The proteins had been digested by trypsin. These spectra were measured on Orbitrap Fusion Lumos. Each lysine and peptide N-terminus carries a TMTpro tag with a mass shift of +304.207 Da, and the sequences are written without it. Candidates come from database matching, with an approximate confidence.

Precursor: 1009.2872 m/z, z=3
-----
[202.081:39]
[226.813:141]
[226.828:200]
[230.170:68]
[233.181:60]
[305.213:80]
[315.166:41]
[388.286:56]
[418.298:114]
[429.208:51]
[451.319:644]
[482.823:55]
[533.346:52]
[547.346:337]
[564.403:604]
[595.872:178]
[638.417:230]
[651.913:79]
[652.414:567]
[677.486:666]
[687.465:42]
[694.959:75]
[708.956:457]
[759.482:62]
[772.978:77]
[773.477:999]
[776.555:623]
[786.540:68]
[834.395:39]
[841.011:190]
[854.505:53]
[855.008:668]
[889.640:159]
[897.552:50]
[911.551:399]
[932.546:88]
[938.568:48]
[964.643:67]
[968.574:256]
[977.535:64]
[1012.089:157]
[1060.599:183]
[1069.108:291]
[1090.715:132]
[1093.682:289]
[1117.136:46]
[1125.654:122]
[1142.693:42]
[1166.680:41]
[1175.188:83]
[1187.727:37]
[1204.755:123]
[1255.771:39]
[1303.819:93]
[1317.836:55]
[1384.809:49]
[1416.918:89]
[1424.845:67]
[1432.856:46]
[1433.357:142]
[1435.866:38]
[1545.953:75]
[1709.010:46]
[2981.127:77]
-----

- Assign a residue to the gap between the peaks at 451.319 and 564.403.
  That is a gap of 113.084, so it matches leucine or isoleucine (L/I) (residue mass 113.084).

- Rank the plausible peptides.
  LNKEPIIEYLNSNIVLLK
Conf.: 99%

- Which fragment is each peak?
  202.08	int NS
305.21	intact tag
315.17	int LNS
418.30	b1
429.21	int LNSN
451.32	y1
482.82	b3²⁺
547.35	b4²⁺
564.40	y2
595.87	b5²⁺
652.41	b6²⁺
677.49	y3
708.96	b7²⁺
773.48	b8²⁺
776.56	y4
855.01	b9²⁺
889.64	y5
911.55	b10²⁺
964.64	b3
968.57	b11²⁺
1012.09	b12²⁺
1060.60	b13-NH3²⁺
1069.11	b13²⁺
1090.72	y7
1093.68	b4
1117.14	b14-NH3²⁺
1125.65	b14²⁺
1166.68	b15-NH3²⁺
1175.19	b15²⁺
1187.73	y8-NH3
1204.76	y8
1303.82	b6
1317.84	y9
1545.95	b8
1709.01	b9